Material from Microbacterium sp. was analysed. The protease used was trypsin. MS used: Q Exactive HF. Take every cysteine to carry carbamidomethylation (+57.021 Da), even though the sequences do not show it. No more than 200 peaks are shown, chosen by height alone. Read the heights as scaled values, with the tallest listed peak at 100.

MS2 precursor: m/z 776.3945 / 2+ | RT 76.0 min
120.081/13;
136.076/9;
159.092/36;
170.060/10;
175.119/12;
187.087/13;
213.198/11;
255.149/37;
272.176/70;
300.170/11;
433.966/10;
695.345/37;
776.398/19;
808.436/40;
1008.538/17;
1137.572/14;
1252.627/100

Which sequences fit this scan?
1. WIDETVLSNGVYR | firm, 99%

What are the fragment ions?
1252.627 (y11) | 272.176 (a2) | 808.436 (y7) | 695.345 (y6) | 159.092 (imm. W) | 776.398 (prec(2+)) | 1008.538 (y9) | 1137.572 (y10) | 175.119 (y1) | 300.170 (b2) | 136.076 (imm. Y)

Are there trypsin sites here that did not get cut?
None were missed.